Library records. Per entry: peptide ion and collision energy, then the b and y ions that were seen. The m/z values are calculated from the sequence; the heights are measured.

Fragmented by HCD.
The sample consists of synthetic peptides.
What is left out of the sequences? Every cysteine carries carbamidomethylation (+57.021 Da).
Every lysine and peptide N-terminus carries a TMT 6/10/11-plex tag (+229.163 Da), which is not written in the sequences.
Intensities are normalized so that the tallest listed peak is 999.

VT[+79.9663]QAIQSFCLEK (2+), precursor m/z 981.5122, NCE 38
(1452.7719 80) y(10) | (1324.7133 100) y(9) | (1253.6761 140) y(8) | (1140.5920 240) y(7) | (1012.5335 280) y(6)
(950.4910 30) b(6) | (925.5015 190) y(5) | (822.4324 80) b(5) | (778.4330 280) y(4) | (709.3483 150) b(4)
(638.3112 70) b(3) | (618.4024 240) y(3) | (510.2526 110) b(2) | (505.3183 370) y(2) | (376.2757 999) y(1)
(329.2386 789) b(1)

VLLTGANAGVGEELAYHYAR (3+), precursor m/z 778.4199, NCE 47
(1364.6593 20) y(12) | (1208.5695 80) y(10) | (1151.5480 10) y(9) | (1026.6145 60) b(9) | (1022.5054 40) y(8)
(969.5930 40) b(8) | (898.5559 150) b(7) | (893.4628 80) y(7) | (784.5130 320) b(6) | (780.3787 110) y(6)
(713.4759 579) b(5) | (709.3416 130) y(5) | (656.4544 300) b(4) | (555.4067 629) b(3) | (546.2783 170) y(4)
(442.3227 999) b(2) | (409.2194 190) y(3) | (329.2386 689) b(1) | (273.6428 60) y(4)²⁺ | (246.1561 120) y(2)
(175.1190 280) y(1)

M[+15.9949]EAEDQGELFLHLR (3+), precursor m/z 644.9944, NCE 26
(1395.6300 20) b(10) | (1248.5615 50) b(9) | (1227.6481 20) y(10) | (1135.4775 290) b(8) | (1112.6211 40) y(9)
(1006.4349 140) b(7) | (984.5625 460) y(8) | (949.4135 180) b(6) | (927.5411 170) y(7) | (821.3549 450) b(5)
(798.4985 599) y(6) | (706.3279 559) b(4) | (685.4144 999) y(5) | (614.3276 70) y(10)²⁺ | (577.2853 410) b(3)
(556.8142 100) y(9)²⁺ | (538.3460 699) y(4) | (506.2482 220) b(2) | (492.7849 170) y(8)²⁺ | (464.2742 60) y(7)²⁺
(425.2619 629) y(3) | (399.7529 250) y(6)²⁺ | (377.2056 50) b(1) | (343.2108 180) y(5)²⁺ | (288.2030 300) y(2)
(269.6766 70) y(4)²⁺ | (213.1346 110) y(3)²⁺ | (175.1190 250) y(1)

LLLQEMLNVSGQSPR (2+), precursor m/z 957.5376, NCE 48
(1458.7369 10) y(13) | (1217.5942 10) y(11) | (1184.6910 10) b(8) | (1088.5518 30) y(10) | (1070.6481 10) b(7)
(957.5640 70) b(6) | (844.4272 20) y(8) | (826.5236 190) b(5) | (730.3842 30) y(7) | (697.4810 140) b(4)
(631.3158 50) y(6) | (569.4224 220) b(3) | (544.2838 50) y(5) | (487.2623 20) y(4) | (456.3383 519) b(2)
(343.2543 999) b(1) | (272.1717 200) y(2) | (175.1190 160) y(1)

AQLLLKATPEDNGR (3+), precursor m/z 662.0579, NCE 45
(859.3904 130) y(8) | (788.3533 80) y(7) | (768.5181 140) b(5) | (721.9119 30) y(11)²⁺ | (687.3057 240) y(6)
(665.3698 20) y(10)²⁺ | (655.4340 370) b(4) | (649.4340 40) b(8)²⁺ | (598.9102 90) b(7)²⁺ | (563.3916 210) b(6)²⁺
(542.3500 470) b(3) | (461.2103 140) y(4) | (429.2659 569) b(2) | (346.1833 999) y(3) | (301.2073 340) b(1)
(232.1404 80) y(2) | (175.1190 390) y(1)

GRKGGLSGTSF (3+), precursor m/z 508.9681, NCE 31
(680.4091 420) b(10)²⁺ | (636.8931 559) b(9)²⁺ | (586.3692 280) b(8)²⁺ | (557.8585 80) b(7)²⁺ | (514.3425 60) b(6)²⁺
(400.7790 40) b(3)²⁺ | (253.1183 599) y(2) | (166.0863 999) y(1)

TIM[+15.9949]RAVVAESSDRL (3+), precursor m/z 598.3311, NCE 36
(1046.5476 151) y(10) | (975.5106 106) y(9) | (917.5440 30) b(6) | (876.4421 257) y(8) | (777.3737 484) y(7)
(753.3952 288) b(12)²⁺ | (731.8878 30) y(13)²⁺ | (706.3366 212) y(6) | (652.3657 91) b(10)²⁺ | (608.8497 272) b(9)²⁺
(601.8280 91) y(11)²⁺ | (591.3373 61) b(3) | (544.3284 76) b(8)²⁺ | (508.8098 76) b(7)²⁺ | (490.2620 91) y(4)
(459.2756 61) b(6)²⁺ | (444.3019 212) b(2) | (409.7414 61) b(5)²⁺ | (403.2299 45) y(3) | (374.2229 212) b(4)²⁺
(331.2179 121) b(1) | (288.2030 999) y(2) | (132.1019 91) y(1)

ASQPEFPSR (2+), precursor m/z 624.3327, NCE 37
(1073.5465 180) b(8) | (986.5145 10) b(7) | (947.4581 420) y(8) | (889.4617 450) b(6) | (860.4261 110) y(7)
(742.3933 999) b(5) | (732.3675 529) y(6) | (635.3148 30) y(5) | (613.3507 40) b(4) | (516.2979 949) b(3)
(506.2722 759) y(4) | (388.2393 240) b(2) | (359.2037 190) y(3) | (301.2073 280) b(1) | (262.1510 20) y(2)
(175.1190 350) y(1)

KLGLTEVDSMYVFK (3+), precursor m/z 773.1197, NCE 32
(1532.8759 33) b(10) | (1447.7340 17) y(10) | (1401.8353 33) b(9) | (1346.6864 33) y(9) | (1314.8033 50) b(8)
(1217.6438 67) y(8) | (1199.7764 33) b(7) | (1118.5753 200) y(7) | (1100.7080 50) b(6) | (1003.5484 233) y(6)
(916.5164 133) y(5) | (898.0074 266) b(12)²⁺ | (870.6177 33) b(4) | (848.4732 533) b(11)²⁺ | (785.4759 549) y(4)
(766.9415 599) b(10)²⁺ | (701.4213 949) b(9)²⁺ | (657.9053 999) b(8)²⁺ | (622.4125 533) y(3) | (600.3918 350) b(7)²⁺
(587.4281 50) b(1) | (550.8576 633) b(6)²⁺ | (523.3442 782) y(2) | (486.3363 117) b(5)²⁺ | (435.8125 117) b(4)²⁺
(379.2704 50) b(3)²⁺ | (376.2757 333) y(1) | (350.7597 33) b(2)²⁺ | (294.2177 33) b(1)²⁺

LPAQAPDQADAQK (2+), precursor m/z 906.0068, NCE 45
(1101.5737 80) y(8) | (1004.5210 20) y(7) | (922.5195 20) b(7) | (889.4941 60) y(6) | (761.4355 90) y(5)
(710.4398 60) b(5) | (690.3984 130) y(4) | (639.4027 260) b(4) | (575.3714 450) y(3) | (511.3441 230) b(3)
(504.3343 210) y(2) | (440.3070 130) b(2) | (376.2757 450) y(1) | (343.2543 999) b(1)

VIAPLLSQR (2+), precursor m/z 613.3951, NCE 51
(897.5516 60) y(8) | (784.4676 40) y(7) | (723.4966 110) b(5) | (713.4304 80) y(6) | (616.3777 20) y(5)
(610.4125 80) b(4) | (513.3598 999) b(3) | (503.2936 50) y(4) | (442.3227 609) b(2) | (390.2096 70) y(3)
(329.2386 879) b(1) | (303.1775 70) y(2) | (175.1190 529) y(1)

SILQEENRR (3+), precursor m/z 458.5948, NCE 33
(929.5141 120) b(6) | (831.4067 20) y(6) | (800.4716 160) b(5) | (703.3482 50) y(5) | (671.4290 200) b(4)
(600.3327 280) b(8)²⁺ | (574.3056 50) y(4) | (543.3704 609) b(3) | (529.2911 100) y(8)²⁺ | (472.7491 90) y(7)²⁺
(445.2630 80) y(3) | (430.2863 999) b(2) | (416.2070 40) y(6)²⁺ | (352.1777 60) y(5)²⁺ | (331.2201 20) y(2)
(317.2022 130) b(1) | (287.6564 450) y(4)²⁺ | (223.1351 649) y(3)²⁺ | (175.1190 320) y(1) | (166.1137 30) y(2)²⁺

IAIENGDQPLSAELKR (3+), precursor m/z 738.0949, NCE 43
(1442.8164 20) y(11) | (1270.7681 40) y(9) | (1142.7095 230) y(8) | (1070.5680 100) b(8) | (1045.6567 60) y(7)
(942.5094 420) b(7) | (935.5152 40) y(15)²⁺ | (932.5726 180) y(6) | (845.5406 80) y(5) | (843.4547 20) y(13)²⁺
(827.4824 60) b(6) | (778.9333 30) y(12)²⁺ | (774.5035 40) y(4) | (770.4610 100) b(5) | (656.4180 410) b(4)
(645.4609 90) y(3) | (635.8876 120) y(9)²⁺ | (571.8584 260) y(8)²⁺ | (532.3768 50) y(2) | (527.3754 569) b(3)
(523.3320 40) y(7)²⁺ | (466.7899 50) y(6)²⁺ | (423.2740 30) y(5)²⁺ | (414.2914 999) b(2) | (343.2543 649) b(1)
(323.2341 100) y(3)²⁺ | (175.1190 350) y(1)